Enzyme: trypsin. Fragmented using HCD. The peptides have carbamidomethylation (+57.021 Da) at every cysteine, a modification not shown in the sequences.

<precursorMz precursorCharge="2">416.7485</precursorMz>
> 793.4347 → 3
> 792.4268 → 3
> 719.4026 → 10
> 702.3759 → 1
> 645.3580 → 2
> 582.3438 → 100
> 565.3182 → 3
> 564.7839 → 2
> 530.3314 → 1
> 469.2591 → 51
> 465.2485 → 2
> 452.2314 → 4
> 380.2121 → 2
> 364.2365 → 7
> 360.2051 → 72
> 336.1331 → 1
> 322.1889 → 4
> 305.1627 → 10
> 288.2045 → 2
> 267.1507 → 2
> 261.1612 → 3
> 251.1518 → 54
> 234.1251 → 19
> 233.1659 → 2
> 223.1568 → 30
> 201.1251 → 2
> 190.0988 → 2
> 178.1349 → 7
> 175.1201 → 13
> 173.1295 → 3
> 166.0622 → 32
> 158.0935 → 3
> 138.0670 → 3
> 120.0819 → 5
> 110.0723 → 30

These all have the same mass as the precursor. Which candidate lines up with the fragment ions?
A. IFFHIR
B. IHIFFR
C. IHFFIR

B, which is IHIFFR. b and y ions that find a matching peak: 5 for A, 8 for B and 6 for C.

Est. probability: 99%
Fragment matches:
| m/z | ion |
|---|---|
| 582.3438 | y4+ |
| 360.2051 | y5++ |
| 251.1518 | b2+ |
| 469.2591 | y3+ |
| 110.0723 | imm. H |
| 223.1568 | a2+ |
| 175.1201 | y1+ |
| 305.1627 | y2-NH3+ |
| 719.4026 | y5+ |
| 364.2365 | b3+ |
| 120.0819 | imm. F |
| 452.2314 | y3-NH3+ |
| 322.1889 | y2+ |
| 261.1612 | internal IF |
| 158.0935 | y1-NH3+ |
| 565.3182 | y4-NH3+ |
| 233.1659 | internal IF-CO |
| 702.3759 | y5-NH3+ |